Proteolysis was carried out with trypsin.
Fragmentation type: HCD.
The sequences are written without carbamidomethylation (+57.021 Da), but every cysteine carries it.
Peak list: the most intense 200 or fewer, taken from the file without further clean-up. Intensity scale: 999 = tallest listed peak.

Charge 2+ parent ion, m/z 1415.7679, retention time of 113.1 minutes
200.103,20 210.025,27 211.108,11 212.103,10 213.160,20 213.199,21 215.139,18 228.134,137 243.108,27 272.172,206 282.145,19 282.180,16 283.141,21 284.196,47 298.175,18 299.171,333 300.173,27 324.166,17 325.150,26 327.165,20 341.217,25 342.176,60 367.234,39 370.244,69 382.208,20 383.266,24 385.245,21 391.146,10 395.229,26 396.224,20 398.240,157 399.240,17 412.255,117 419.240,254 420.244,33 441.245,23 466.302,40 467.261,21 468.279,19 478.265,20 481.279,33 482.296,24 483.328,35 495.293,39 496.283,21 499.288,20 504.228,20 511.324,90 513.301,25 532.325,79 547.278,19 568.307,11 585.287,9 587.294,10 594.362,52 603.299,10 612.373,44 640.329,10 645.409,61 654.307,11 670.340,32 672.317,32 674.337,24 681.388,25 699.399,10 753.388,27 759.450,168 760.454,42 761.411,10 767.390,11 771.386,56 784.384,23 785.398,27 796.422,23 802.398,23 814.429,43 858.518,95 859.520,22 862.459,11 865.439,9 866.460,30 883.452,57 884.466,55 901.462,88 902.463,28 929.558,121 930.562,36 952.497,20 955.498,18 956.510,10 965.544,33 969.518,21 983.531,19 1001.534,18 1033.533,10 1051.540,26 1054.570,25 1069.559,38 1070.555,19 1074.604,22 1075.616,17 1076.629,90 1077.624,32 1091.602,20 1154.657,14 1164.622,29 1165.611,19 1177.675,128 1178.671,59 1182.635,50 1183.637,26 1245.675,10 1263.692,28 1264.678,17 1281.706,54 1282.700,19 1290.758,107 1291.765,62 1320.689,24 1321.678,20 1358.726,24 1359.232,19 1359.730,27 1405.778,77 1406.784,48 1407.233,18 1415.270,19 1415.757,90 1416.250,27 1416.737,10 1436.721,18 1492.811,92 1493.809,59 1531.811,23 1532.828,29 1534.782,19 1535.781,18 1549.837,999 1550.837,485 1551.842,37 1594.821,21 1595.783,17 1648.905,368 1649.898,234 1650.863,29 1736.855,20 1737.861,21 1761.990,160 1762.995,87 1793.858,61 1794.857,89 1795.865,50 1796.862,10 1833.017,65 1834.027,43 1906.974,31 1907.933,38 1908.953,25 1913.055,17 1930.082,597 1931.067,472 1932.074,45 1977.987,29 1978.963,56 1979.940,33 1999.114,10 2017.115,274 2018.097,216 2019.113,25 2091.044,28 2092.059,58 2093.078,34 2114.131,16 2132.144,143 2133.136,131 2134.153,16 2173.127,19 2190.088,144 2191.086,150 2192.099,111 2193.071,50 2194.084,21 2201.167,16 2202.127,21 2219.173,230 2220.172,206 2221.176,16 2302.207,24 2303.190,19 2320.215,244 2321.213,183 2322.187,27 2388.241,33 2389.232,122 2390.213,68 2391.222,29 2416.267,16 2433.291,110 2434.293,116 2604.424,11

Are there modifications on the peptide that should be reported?
Yes. Modification list: deamidation on N16.

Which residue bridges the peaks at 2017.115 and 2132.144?
Spacing 115.029 -> aspartate (D), residue mass 115.027.

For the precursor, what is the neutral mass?
2829.521 Da, from (m/z − 1.00728) × 2.

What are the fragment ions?
- 272.172: y2
- 419.240: y3
- 532.325: y4
- 645.409: y5
- 759.450: y6
- 858.518: y7
- 929.558: y8
- 1076.629: y9
- 1177.675: y10
- 1290.758: y11
- 1405.778: y12
- 1492.811: y13
- 1549.837: y14
- 1648.905: y15
- 1761.990: y16
- 1833.017: y17
- 1930.082: y18
- 965.544: y18 2+
- 2017.115: y19
- 2132.144: y20
- 2219.173: y21
- 2320.215: y22
- 2433.291: y23
- 228.134: b2
- 299.171: b3
- 398.240: b4
- 511.324: b5
- 612.373: b6
- 699.399: b7
- 814.429: b8
- 901.462: b9
- 1069.559: b11
- 1182.635: b12
- 1281.706: b13
- 1913.055: y18-NH3
- 1999.114: y19-H2O
- 2114.131: y20-H2O
- 2201.167: y21-H2O
- 2202.127: y21-NH3
- 2302.207: y22-H2O
- 2416.267: y23-NH3
- 211.108: b2-NH3
- 282.145: b3-NH3
- 594.362: b6-H2O
- 681.388: b7-H2O
- 796.422: b8-H2O
- 883.452: b9-H2O
- 1051.540: b11-H2O
- 1164.622: b12-H2O
- 1165.611: b12-NH3
- 1263.692: b13-H2O
- 1264.678: b13-NH3
- 370.244: a4
- 483.328: a5
- 200.103: QA internal
- 213.160: VL internal
- 215.139: LT internal
- 282.180: PAL internal
- 284.196: AVL internal
- 341.217: NLI internal
- 385.245: AVLT internal
- 391.146: TSDS internal
- 412.255: QAVL internal
- 300.173: b3 M+1
- 399.240: b4 M+1
- 420.244: y3 M+1
- 760.454: y6 M+1
- 859.520: y7 M+1
- 902.463: b9 M+1
- 930.562: y8 M+1
- 1070.555: b11 M+1
- 1077.624: y9 M+1
- 1178.671: y10 M+1
- 1183.637: b12 M+1
- 1282.700: b13 M+1
- 1291.765: y11 M+1
- 1406.784: y12 M+1
- 1493.809: y13 M+1
- 1550.837: y14 M+1
- 1551.842: y14 M+2
- 1649.898: y15 M+1
- 1762.995: y16 M+1
- 1834.027: y17 M+1
- 2133.136: y20 M+1
- 2134.153: y20 M+2
- 2220.172: y21 M+1
- 2221.176: y21 M+2
- 2321.213: y22 M+1
- 2434.293: y23 M+1

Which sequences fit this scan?
VQAVLTSDSPALVGSN[+0.9840]ITFAVNLIFPR
How sure: confident, 99%
Likely interfering peptide: QNVVPTVLALGSDVDMDVLTTLSLGDR (2+, m/z 1414.73): b2 243.108, b3 342.176, b4 441.245, y7 761.411, y8 862.459, y12 1320.689, y14 1534.782, y17 1793.858, y19 1977.987, y23 2388.241